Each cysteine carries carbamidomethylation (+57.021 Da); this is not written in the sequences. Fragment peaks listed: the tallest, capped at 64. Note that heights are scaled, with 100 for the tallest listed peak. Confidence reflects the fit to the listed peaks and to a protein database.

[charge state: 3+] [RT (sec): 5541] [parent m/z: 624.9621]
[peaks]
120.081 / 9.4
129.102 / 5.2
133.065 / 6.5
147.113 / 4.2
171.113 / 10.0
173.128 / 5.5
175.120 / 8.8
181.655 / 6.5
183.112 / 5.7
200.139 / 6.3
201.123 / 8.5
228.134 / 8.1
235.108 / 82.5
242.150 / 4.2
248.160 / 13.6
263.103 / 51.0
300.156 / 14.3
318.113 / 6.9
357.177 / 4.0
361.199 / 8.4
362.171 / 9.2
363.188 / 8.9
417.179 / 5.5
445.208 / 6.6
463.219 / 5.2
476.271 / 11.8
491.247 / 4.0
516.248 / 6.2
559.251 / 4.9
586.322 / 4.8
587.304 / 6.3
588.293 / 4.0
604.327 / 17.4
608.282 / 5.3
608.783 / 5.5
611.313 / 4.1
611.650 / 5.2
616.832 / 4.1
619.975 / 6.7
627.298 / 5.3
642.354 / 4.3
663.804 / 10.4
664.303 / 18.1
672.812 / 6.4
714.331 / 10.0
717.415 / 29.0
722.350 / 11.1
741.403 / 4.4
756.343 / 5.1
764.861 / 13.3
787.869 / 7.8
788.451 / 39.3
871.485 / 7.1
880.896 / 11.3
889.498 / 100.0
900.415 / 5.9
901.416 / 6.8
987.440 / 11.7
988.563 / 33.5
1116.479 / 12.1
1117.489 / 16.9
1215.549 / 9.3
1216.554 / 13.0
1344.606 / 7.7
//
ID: LGEMVQVESWSHEWR [very likely, 90%]
Calculated mass: 1871.8625 Da
Share of listed intensity explained: 16%
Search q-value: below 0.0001
Protein match: Possible dioxygenase (Rv3161c, O53311)
Location: 186-200
Protein's organism: Mycobacterium tuberculosis
Peaks accounted for: 171.113 [b2], 175.120 [y1], 300.156 [b3], 361.199 [y2], 608.282 [y9++], 608.783 [y9++ M+1], 627.298 [y4], 663.804 [y10-NH3++], 714.331 [y5], 900.415 [y6], 987.440 [y7], 1116.479 [y8], 1215.549 [y9], 1216.554 [y9 M+1]
Likely also present: DFVTALQLDTK, charge 2, m/z 625.83; its peaks: 147.113 [y1], 248.160 [y2], 263.103 [b2], 362.171 [b3], 363.188 [y3], 463.219 [b4], 476.271 [y4], 604.327 [y5], 717.415 [y6], 788.451 [y7], 889.498 [y8], 988.563 [y9]

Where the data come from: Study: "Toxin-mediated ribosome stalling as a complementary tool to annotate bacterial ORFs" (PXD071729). Sample origin: Mycobacterium tuberculosis H37Rv. The peptides come from proteins digested with trypsin. The instrument in this experiment was Orbitrap Eclipse.